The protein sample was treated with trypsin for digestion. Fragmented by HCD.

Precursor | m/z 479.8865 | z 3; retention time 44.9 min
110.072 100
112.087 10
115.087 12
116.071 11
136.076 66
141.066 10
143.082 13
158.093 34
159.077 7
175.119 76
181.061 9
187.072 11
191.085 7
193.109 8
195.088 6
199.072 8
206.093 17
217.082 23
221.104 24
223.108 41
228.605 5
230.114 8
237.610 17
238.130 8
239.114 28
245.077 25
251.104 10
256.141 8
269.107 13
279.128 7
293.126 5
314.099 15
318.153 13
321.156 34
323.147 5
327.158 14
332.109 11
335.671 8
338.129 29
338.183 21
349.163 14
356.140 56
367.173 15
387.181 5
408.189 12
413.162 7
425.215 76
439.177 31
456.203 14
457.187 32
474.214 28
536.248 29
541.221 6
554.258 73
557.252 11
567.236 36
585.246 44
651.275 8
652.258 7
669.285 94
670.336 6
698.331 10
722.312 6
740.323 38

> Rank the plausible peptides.
SMHTQLADESYR, 99%

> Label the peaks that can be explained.
110.072 is imm H, 112.087 is imm R-NH3, 136.076 is imm Y, 158.093 is y1-NH3, 159.077 is internal-AD-CO, 175.119 is y1, 187.072 is internal-AD, 191.085 is a2, 199.072 is internal-ES-H2O, 217.082 is internal-ES, 221.104 is internal-HT-H2O, 223.108 is internal-SY-CO, 230.114 is internal-TQ, 239.114 is internal-HT, 245.077 is internal-DE, 251.104 is internal-SY, 269.107 is internal-MH, 293.126 is b5^2, 314.099 is internal-DES-H2O, 321.156 is y2-NH3, 332.109 is internal-DES, 338.129 is b3-H2O, 338.183 is y2, 349.163 is internal-HTQ-H2O, 356.140 is b3, 367.173 is internal-HTQ, 408.189 is y3-NH3, 425.215 is y3, 439.177 is b4-H2O, 457.187 is b4, 474.214 is p-NH3^3, 536.248 is y4-H2O, 554.258 is y4, 557.252 is a5, 567.236 is b5-H2O, 585.246 is b5, 651.275 is y5-H2O, 652.258 is y5-NH3, 669.285 is y5, 670.336 is a6, 698.331 is b6, 722.312 is y6-H2O, 740.323 is y6

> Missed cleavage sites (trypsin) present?
No site was missed.

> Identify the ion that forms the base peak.
The identity of the m/z 110.072 peak is imm H: the immonium ion of histidine.

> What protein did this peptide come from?
GM14617p (Mccc1, Q9V9T5), residues 64 to 75.

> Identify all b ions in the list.
b3, b4, b5 and b6.